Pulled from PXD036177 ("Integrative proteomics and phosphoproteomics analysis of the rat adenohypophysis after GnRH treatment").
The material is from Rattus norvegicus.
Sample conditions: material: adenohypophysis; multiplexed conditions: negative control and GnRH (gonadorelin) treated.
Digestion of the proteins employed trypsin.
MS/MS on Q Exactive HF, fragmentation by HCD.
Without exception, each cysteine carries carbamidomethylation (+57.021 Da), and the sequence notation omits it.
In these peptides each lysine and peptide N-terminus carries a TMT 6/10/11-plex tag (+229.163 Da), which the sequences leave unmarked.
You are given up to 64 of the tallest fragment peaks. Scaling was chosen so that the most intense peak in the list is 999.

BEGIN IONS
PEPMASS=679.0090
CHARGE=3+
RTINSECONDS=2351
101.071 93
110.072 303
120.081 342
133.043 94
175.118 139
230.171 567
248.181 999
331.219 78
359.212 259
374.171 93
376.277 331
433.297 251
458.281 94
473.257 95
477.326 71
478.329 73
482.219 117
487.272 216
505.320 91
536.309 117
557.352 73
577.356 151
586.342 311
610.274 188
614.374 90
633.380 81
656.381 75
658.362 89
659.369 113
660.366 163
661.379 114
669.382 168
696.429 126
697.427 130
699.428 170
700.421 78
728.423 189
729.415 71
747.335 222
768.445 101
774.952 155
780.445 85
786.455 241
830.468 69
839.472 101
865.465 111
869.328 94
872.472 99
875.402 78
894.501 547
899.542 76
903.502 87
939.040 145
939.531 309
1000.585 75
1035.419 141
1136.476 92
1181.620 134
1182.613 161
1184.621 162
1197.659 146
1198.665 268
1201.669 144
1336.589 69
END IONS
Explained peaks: 175.118 = y1 +R, 482.219 = y3 +FC, 610.274 = y4 +Q, 747.335 = y5 +H, 374.171 = y5(2+), 875.402 = y6 +Q, 1035.419 = y7 +C, 1136.476 = y8 +T, 1336.589 = y10 +SL, 359.212 = b1 +E, 473.257 = b2 +N, 586.342 = b3 +L, 699.428 = b4 +L, 786.455 = b5 +S, 899.542 = b6 +L, 1000.585 = b7 +T, 768.445 = b5-18, 331.219 = a1, 101.071 = imm(Q), 110.072 = imm(H), 120.081 = imm(F), 133.043 = imm(C(cam)), 230.171 = intact tag
Best hit: ENLLSLTCQHQFCR
How sure: 99%
Calculated mass: 2033.9978 Da
Bonds covered: 12 of 13
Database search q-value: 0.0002
Protein: E3 ubiquitin-protein ligase ARIH2 (Arih2, A0A8I6A0Y1)
Species: Rattus norvegicus
Observed mass: 2034.005 Da